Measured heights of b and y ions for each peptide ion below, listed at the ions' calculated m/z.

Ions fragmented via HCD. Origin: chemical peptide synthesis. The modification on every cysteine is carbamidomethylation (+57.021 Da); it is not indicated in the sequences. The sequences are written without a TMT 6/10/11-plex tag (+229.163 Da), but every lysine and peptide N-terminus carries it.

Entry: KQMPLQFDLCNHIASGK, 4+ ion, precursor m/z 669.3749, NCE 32
[294.218:30] [b1²⁺]
[358.247:110] [b2²⁺]
[376.276:70] [y1]
[421.258:20] [y6²⁺]
[423.767:240] [b3²⁺]
[433.297:140] [y2]
[472.294:40] [b4²⁺]
[520.329:320] [y3]
[528.836:160] [b5²⁺]
[587.428:50] [b1]
[591.366:999] [y4]
[592.865:300] [b6²⁺]
[614.837:20] [y9²⁺]
[657.683:70] [b12³⁺]
[666.399:90] [b7²⁺]
[695.378:10] [b13³⁺]
[704.450:300] [y5]
[715.487:40] [b2]
[723.913:769] [b8²⁺]
[745.885:10] [y11²⁺]
[780.455:220] [b9²⁺]
[841.509:50] [y6]
[860.470:130] [b10²⁺]
[914.982:10] [y14²⁺]
[917.491:210] [b11²⁺]
[955.552:20] [y7]
[1056.664:30] [b5]
[1115.583:10] [y8]
[1184.723:30] [b6]
[1446.818:10] [b8]

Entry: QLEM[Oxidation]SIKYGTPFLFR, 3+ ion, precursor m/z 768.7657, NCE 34
[120.081:250] [imm. F]
[175.119:999] [y1]
[322.187:107] [y2]
[358.229:928] [b1]
[435.271:36] [y3]
[471.313:392] [b2]
[600.355:500] [b3]
[652.886:214] [b7²⁺]
[679.393:785] [y5]
[734.418:178] [b8²⁺]
[735.937:500] [y10²⁺]
[762.928:107] [b9²⁺]
[779.453:321] [y11²⁺]
[813.452:321] [b10²⁺]
[834.423:71] [b5]
[837.462:321] [y7]
[852.971:71] [y12²⁺]
[917.492:71] [y13²⁺]
[935.513:178] [b12²⁺]
[974.034:71] [y14²⁺]
[992.055:71] [b13²⁺]
[1000.525:321] [y8]
[1357.783:71] [y9]

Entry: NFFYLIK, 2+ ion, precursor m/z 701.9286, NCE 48
[344.213:999] [b1]
[376.276:519] [y1]
[489.360:230] [y2]
[491.282:559] [b2]
[602.444:100] [y3]
[638.350:430] [b3]
[765.507:50] [y4]
[801.413:220] [b4]
[912.576:10] [y5]
[914.497:50] [b5]

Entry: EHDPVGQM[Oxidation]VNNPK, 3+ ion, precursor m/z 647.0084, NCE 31
[237.168:60] [y2²⁺]
[294.189:10] [y3²⁺]
[306.153:90] [b3²⁺]
[354.679:120] [b4²⁺]
[359.213:20] [b1]
[376.276:130] [y1]
[404.214:160] [b5²⁺]
[432.724:100] [b6²⁺]
[473.328:999] [y2]
[474.263:30] [y6²⁺]
[496.272:90] [b2]
[496.754:629] [b7²⁺]
[570.271:929] [b8²⁺]
[587.371:250] [y3]
[611.299:480] [b3]
[619.805:260] [b9²⁺]
[664.863:50] [y10²⁺]
[676.827:170] [b10²⁺]
[701.414:490] [y4]
[708.351:40] [b4]
[733.848:200] [b11²⁺]
[800.483:200] [y5]
[807.420:300] [b5]
[864.441:140] [b6]
[947.518:40] [y6]
[992.500:150] [b7]
[1132.598:30] [y8]
[1139.535:40] [b8]
[1238.604:20] [b9]
[1352.647:20] [b10]

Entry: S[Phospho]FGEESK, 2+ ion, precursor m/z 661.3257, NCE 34
[376.276:699] [y1]
[397.169:769] [b1]
[463.308:999] [y2]
[592.350:679] [y3]
[601.258:50] [b3]
[721.393:230] [y4]
[730.301:170] [b4]
[778.414:599] [y5]
[859.344:60] [b5]
[925.483:729] [y6]